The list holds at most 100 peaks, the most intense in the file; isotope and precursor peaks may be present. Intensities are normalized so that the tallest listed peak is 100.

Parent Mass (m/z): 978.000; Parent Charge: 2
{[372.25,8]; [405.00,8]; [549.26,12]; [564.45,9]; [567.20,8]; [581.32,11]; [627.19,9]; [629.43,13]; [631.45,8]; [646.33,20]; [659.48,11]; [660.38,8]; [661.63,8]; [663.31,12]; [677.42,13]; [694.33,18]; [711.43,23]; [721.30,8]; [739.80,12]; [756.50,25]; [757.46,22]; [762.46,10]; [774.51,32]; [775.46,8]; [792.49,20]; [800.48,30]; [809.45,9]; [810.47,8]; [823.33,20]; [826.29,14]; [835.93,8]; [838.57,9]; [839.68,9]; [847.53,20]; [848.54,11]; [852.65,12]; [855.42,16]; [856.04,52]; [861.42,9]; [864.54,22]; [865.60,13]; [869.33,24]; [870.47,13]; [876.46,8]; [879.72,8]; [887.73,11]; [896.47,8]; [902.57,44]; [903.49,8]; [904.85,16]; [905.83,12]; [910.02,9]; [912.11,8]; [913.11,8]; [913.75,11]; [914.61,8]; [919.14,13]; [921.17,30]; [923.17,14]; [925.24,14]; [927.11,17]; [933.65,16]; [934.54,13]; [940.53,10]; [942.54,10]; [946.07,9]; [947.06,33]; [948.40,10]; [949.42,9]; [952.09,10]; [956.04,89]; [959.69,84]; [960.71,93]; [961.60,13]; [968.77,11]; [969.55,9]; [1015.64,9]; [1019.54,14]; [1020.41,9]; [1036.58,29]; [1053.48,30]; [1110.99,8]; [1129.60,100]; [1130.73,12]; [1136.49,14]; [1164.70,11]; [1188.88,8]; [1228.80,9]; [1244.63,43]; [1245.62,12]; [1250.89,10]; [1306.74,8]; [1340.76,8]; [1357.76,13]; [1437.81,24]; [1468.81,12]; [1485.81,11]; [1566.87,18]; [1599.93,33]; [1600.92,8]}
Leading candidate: NLQNQIDNLKQQEQNK
Conf.: 99%
PTMs: none | Chemical formula: C80H135N27O30 | Matched intensity: 36% | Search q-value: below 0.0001 | Protein match: Uncharacterized protein (NWMN_2332, A0A0H3KAC7) | Residues: 142-157 | Neutral mass: 1953.985 Da | Order not shown by the fragments: Q14-K16
Matched peaks:
646.33	y5
774.51	y6
902.57	y7
1015.64	y8
1129.60	y9
1244.63	y10
1357.76	y11
1485.81	y12
1599.93	y13
800.48	y13²⁺
864.54	y14²⁺
921.17	y15²⁺
711.43	b6
940.53	b8
1437.81	b12
1566.87	b13
372.25	y3-NH3
1340.76	y11-NH3
1468.81	y12-NH3
912.11	y15-H2O²⁺
581.32	b5-NH3
694.33	b6-NH3
809.45	b7-NH3
1036.58	b9-NH3
1164.70	b10-NH3
775.46	y6 isotope
903.49	y7 isotope
1130.73	y9 isotope
1245.62	y10 isotope
1600.92	y13 isotope

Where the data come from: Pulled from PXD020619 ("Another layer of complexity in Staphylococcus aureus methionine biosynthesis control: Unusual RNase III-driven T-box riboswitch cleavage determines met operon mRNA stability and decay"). The sample was obtained from Staphylococcus aureus subsp. aureus str. Newman. The proteins had been digested by trypsin. Fragmentation used: CID. Low-resolution MS/MS; allow 0.5 m/z on fragment masses.